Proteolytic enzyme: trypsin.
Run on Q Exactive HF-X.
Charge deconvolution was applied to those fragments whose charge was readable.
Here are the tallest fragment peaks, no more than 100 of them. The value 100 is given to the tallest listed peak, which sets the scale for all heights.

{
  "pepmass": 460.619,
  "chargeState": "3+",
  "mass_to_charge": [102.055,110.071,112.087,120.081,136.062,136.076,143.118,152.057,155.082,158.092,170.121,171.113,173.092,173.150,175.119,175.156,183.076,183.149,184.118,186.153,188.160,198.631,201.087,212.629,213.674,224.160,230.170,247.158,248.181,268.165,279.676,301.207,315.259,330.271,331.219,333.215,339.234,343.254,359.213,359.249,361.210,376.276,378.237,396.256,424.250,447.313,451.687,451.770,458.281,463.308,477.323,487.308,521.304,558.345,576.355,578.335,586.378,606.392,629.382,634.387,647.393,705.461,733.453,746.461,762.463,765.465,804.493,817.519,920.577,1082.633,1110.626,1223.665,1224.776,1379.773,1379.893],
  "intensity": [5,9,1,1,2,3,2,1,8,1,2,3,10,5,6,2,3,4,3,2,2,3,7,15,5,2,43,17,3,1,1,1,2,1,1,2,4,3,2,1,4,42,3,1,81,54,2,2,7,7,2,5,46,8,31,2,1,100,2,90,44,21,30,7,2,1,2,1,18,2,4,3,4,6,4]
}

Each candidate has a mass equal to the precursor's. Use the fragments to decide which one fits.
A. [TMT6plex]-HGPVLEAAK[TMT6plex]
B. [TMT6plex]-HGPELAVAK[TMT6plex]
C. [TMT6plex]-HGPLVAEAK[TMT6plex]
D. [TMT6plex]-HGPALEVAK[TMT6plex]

Result: C, [TMT6plex]-HGPLVAEAK[TMT6plex]. Matches among the b and y ions: 9 for A, 7 for B, 13 for C and 7 for D.

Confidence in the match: secure, 99%
What each peak is:
| m/z | ion |
|---|---|
| 376.276 | y1 |
| 447.313 | y2 |
| 224.160 | y2²⁺ |
| 576.355 | y3 |
| 647.393 | y4 |
| 746.461 | y5 |
| 184.118 | b1²⁺ |
| 424.250 | b2 |
| 212.629 | b2²⁺ |
| 521.304 | b3 |
| 634.387 | b4 |
| 733.453 | b5 |
| 804.493 | b6 |
| 359.249 | y1-NH3 |
| 558.345 | y3-H2O |
| 279.676 | y3-H2O²⁺ |
| 629.382 | y4-H2O |
| 339.234 | a1 |
| 396.256 | a2 |
| 606.392 | a4 |
| 705.461 | a5 |
| 143.118 | internal VA-CO |
| 155.082 | internal GP |
| 171.113 | internal VA |
| 173.092 | internal AE-CO |
| 183.076 | internal AE-H2O |
| 201.087 | internal AE |
| 268.165 | internal GPL |
| 102.055 | imm E |
| 110.071 | imm H |
| 230.170 | tag ion |